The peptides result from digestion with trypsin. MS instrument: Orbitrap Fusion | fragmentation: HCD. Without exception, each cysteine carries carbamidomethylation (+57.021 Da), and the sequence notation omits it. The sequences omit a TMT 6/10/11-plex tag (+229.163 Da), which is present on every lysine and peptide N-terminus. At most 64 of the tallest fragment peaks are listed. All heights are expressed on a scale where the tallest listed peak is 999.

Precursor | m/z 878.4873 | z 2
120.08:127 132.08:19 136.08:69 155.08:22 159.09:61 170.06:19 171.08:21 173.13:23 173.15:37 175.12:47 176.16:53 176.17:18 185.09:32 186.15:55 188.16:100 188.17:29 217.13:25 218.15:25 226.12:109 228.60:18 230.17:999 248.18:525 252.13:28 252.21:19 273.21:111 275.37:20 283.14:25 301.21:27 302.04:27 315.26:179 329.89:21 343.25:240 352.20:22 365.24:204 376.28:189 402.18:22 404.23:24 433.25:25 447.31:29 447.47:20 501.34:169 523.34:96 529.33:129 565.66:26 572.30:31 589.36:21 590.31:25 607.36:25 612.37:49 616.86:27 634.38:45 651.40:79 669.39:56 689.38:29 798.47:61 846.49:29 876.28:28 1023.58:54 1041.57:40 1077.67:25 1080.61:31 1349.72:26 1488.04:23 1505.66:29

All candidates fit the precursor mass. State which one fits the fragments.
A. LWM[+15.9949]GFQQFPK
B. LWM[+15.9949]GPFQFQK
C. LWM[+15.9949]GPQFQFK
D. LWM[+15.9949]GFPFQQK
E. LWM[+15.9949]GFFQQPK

Option C.

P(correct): 99%
Fragment assignments:
120.08 immonium F
159.09 immonium W
230.17 tag ion
283.14 int. GPQ
315.26 a1
343.25 b1
376.28 y1
501.34 a2
523.34 y2
529.33 b2
612.37 b3-CH4SO
634.38 y3-NH3
651.40 y3
669.39 b4-CH4SO
798.47 y4
846.49 p-CH4SO++
1023.58 y6
1041.57 b7-CH4SO
1080.61 y7
1349.72 y9-CH4SO